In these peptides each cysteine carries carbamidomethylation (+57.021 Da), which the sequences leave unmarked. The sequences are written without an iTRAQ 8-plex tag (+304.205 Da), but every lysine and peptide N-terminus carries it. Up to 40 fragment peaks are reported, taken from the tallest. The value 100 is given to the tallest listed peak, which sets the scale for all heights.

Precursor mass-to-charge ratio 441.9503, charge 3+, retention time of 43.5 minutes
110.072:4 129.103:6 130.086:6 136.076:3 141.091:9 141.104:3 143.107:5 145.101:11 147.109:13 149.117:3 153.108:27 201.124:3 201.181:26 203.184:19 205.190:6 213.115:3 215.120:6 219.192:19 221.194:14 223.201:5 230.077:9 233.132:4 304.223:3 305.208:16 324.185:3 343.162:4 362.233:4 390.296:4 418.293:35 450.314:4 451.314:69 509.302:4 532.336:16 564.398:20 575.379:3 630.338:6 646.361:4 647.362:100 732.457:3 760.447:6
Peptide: GGLDIIK [95%]
Molecular formula: C46[13C]14H106N14[15N]2O16 | Mass error: -7.0 ppm | Intensity explained: 45% | Residues whose order the peaks leave open: G2-L3
Explained peaks: {"451.314": "y1", "564.398": "y2", "362.233": "b1", "532.336": "b3", "647.362": "b4", "760.447": "b5", "305.208": "tag ion"}

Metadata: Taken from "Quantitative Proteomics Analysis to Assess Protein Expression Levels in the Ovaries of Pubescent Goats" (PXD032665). The sample derives from Capra hircus. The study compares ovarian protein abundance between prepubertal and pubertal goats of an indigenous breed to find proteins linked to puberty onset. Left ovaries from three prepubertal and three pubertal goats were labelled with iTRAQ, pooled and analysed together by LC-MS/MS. Sample conditions: strain: Anhui white goat; material: ovary; itraq mix: prepubertal and pubertal ovaries. Proteins were proteolysed with trypsin. The spectra were recorded on Q Exactive HF.